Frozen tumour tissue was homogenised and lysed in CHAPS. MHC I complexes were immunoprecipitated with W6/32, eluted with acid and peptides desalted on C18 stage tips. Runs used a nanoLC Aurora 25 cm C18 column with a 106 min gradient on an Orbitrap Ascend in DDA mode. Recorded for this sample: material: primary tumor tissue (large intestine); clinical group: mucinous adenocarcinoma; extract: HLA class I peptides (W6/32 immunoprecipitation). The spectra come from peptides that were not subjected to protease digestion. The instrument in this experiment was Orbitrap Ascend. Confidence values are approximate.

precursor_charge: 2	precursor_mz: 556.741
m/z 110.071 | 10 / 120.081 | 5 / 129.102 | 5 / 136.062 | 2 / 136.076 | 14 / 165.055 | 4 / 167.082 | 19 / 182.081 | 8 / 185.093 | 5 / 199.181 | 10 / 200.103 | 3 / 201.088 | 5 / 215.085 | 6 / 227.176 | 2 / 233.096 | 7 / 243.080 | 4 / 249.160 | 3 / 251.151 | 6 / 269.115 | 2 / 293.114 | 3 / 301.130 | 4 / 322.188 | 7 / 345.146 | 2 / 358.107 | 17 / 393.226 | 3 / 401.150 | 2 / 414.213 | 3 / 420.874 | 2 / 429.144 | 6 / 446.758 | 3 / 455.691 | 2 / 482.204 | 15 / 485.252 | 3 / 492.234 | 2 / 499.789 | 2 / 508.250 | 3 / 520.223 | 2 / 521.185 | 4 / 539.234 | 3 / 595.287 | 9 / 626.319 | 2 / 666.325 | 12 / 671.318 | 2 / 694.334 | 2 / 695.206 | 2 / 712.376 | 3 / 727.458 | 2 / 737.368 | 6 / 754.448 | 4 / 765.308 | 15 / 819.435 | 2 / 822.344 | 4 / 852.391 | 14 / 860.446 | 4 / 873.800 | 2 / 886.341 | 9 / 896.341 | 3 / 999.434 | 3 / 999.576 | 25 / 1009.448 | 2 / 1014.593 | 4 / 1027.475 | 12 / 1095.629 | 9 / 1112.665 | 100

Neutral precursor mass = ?
A neutral mass of 1111.467 Da follows from (m/z − 1.00728) × 2.

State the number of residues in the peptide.
Number of residues: 9.

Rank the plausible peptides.
EMDAALHYY
Reliability: 99%

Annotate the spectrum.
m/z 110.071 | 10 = immonium H / 120.081 | 5 = ? / 129.102 | 5 = ? / 136.062 | 2 = ? / 136.076 | 14 = immonium Y / 165.055 | 4 = ? / 167.082 | 19 = ? / 182.081 | 8 = y1 / 185.093 | 5 = ? / 199.181 | 10 = ? / 200.103 | 3 = ? / 201.088 | 5 = ? / 215.085 | 6 = ? / 227.176 | 2 = ? / 233.096 | 7 = a2 / 243.080 | 4 = b2-H2O / 249.160 | 3 = ? / 251.151 | 6 = ? / 269.115 | 2 = ? / 293.114 | 3 = ? / 301.130 | 4 = ? / 322.188 | 7 = int. ALH / 345.146 | 2 = y2 / 358.107 | 17 = b3-H2O / 393.226 | 3 = int. AALH / 401.150 | 2 = ? / 414.213 | 3 = int. LHY / 420.874 | 2 = ? / 429.144 | 6 = b4-H2O / 446.758 | 3 = ? / 455.691 | 2 = ? / 482.204 | 15 = y3 / 485.252 | 3 = int. ALHY / 492.234 | 2 = ? / 499.789 | 2 = ? / 508.250 | 3 = ? / 520.223 | 2 = ? / 521.185 | 4 = ? / 539.234 | 3 = ? / 595.287 | 9 = y4 / 626.319 | 2 = ? / 666.325 | 12 = y5 / 671.318 | 2 = ? / 694.334 | 2 = ? / 695.206 | 2 = ? / 712.376 | 3 = ? / 727.458 | 2 = ? / 737.368 | 6 = y6 / 754.448 | 4 = ? / 765.308 | 15 = ? / 819.435 | 2 = ? / 822.344 | 4 = ? / 852.391 | 14 = y7 / 860.446 | 4 = ? / 873.800 | 2 = ? / 886.341 | 9 = ? / 896.341 | 3 = ? / 999.434 | 3 = ? / 999.576 | 25 = ? / 1009.448 | 2 = ? / 1014.593 | 4 = ? / 1027.475 | 12 = ? / 1095.629 | 9 = ? / 1112.665 | 100 = ?